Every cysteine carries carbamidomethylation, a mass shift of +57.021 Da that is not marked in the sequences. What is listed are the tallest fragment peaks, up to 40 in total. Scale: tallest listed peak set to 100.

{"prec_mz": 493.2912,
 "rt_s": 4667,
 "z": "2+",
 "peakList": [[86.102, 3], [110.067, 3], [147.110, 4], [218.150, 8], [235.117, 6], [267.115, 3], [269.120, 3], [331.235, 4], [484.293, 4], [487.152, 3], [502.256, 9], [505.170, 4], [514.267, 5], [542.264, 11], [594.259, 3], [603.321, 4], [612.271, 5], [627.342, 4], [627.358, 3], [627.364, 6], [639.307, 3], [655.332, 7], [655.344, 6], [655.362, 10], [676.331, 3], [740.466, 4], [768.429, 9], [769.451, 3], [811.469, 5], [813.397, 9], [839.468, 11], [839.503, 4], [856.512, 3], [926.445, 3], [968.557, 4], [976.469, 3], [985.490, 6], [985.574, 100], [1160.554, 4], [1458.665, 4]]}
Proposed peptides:
1) ERQQILAK [0.95]
PTMs: none
Elemental formula: C42H76N14O13
Theoretical neutral mass: 984.5716 Da
Backbone bonds with an ion: 4 of 7
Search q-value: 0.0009
Order not fixed by the main ion series: E1-Q4
Fragment matches:
m/z 147.110: y1
m/z 218.150: y2
m/z 331.235: y3
m/z 542.264: b4
m/z 655.344: b5
m/z 768.429: b6
m/z 839.468: b7
m/z 839.503: y7-NH3
m/z 269.120: b2-NH3
m/z 514.267: a4
m/z 811.469: a7
m/z 484.293: precursor-H2O²⁺
m/z 985.574: precursor

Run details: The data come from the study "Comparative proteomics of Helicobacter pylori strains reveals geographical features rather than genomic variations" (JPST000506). Conditions of this sample: organism: Helicobacter pylori. Protease for the digest: trypsin.